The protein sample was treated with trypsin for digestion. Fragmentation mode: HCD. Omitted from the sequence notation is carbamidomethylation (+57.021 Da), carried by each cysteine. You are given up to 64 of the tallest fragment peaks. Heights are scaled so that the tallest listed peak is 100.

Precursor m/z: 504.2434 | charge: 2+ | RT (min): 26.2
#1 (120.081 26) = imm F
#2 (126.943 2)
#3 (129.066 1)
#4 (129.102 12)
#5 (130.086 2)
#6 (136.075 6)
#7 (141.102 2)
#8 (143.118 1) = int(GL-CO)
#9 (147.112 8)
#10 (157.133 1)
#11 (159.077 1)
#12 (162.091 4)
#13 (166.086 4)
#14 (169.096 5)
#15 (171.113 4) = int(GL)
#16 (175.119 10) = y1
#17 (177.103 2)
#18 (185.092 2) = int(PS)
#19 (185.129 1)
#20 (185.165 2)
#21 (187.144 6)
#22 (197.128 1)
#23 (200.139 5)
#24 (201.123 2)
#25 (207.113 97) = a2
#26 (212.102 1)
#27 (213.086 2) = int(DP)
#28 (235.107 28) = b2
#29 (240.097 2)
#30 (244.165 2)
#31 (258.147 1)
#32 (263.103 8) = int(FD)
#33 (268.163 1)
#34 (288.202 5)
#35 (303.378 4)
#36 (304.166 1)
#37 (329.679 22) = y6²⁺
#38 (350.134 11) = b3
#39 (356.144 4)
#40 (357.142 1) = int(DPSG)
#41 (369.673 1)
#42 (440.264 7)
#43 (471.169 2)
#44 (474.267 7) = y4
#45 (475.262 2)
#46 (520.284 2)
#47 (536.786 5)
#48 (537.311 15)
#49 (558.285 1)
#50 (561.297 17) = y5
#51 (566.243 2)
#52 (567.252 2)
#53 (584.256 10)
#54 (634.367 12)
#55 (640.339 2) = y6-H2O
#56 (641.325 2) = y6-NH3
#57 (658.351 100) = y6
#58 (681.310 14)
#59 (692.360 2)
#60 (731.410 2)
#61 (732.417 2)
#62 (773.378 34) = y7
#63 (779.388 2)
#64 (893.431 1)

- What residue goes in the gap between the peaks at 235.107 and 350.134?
  That is a gap of 115.027, so it matches aspartate (D) (residue mass 115.027).

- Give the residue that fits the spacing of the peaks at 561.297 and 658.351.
  The peaks are 97.054 apart, matching proline (P) with residue mass 97.053.

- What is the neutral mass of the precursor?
  In daltons, 1006.472, from (m/z − 1.00728) × 2.

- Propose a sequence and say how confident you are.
  - SFDPSGLER [almost certain, 99%]

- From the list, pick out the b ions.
  b2 and b3.